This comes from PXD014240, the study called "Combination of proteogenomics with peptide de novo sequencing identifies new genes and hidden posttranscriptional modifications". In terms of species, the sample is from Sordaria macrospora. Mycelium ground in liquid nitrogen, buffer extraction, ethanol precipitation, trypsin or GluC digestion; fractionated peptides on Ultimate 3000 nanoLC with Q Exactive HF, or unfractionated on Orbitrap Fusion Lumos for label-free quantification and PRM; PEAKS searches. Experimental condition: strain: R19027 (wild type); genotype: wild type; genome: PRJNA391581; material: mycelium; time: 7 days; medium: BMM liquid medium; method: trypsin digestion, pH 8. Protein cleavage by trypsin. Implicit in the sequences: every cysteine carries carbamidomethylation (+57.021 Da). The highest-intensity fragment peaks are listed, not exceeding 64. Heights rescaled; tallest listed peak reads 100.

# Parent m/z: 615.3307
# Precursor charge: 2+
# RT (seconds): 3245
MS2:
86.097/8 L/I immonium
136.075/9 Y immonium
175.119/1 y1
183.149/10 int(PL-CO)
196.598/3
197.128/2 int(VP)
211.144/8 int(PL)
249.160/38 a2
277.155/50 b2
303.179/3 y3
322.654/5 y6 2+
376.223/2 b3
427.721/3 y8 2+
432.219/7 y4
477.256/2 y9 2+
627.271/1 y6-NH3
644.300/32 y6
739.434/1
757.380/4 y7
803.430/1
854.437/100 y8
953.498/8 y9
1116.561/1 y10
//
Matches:
#1 IYVPLPDEAGR 99%
Formula: C56H88N14O17
Precursor mass error: +1.3 ppm
Backbone bonds with an ion: 8 of 10
Source protein: CDC48 protein (SMACR_00109, A0A8S8ZNS3)
Location: 664-674
Protein's organism: Sordaria macrospora
Neutral mass: 1228.647 Da
Order not shown by the fragments: P6-D7, A9-G10